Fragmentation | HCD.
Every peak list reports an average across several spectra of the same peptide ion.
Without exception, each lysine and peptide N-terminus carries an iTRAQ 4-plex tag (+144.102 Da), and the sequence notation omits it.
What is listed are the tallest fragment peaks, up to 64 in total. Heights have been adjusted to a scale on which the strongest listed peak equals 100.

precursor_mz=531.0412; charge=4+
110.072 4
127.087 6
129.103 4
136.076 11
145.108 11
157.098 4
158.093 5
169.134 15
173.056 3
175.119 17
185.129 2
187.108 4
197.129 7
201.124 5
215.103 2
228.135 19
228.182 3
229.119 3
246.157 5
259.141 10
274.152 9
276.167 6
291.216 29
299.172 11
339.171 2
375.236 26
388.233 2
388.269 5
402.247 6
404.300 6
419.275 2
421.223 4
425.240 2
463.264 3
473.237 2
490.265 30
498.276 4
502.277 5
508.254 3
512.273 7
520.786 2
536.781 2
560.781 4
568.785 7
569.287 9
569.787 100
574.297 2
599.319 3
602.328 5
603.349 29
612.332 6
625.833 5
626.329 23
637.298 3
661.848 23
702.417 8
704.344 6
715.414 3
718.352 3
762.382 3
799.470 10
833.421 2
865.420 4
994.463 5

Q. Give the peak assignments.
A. 145.108 is intact tag; 158.093 is y1-NH3; 169.134 is int. PV-CO; 175.119 is y1; 185.129 is int. IA; 187.108 is int. DV-CO; 197.129 is int. PV; 201.124 is int. VT; 215.103 is int. DV; 229.119 is int. DI; 246.157 is a1; 259.141 is y2-NH3; 274.152 is b1; 276.167 is y2; 375.236 is y3; 388.233 is int. KD; 421.223 is b2; 425.240 is int. PVID; 473.237 is y4-NH3; 490.265 is y4; 502.277 is int. NKD; 508.254 is b3; 512.273 is b6²⁺; 560.781 is b7-H2O²⁺; 569.787 is b7²⁺; 603.349 is y5; 626.329 is b8²⁺; 637.298 is b4; 661.848 is b9²⁺; 702.417 is y6; 799.470 is y7

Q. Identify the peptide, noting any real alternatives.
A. EFSENKDIAPVIDVTR
How sure: very high, 99%

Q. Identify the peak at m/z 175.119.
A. Identity of m/z 175.119: y1 - the last residue (R), charge 1+.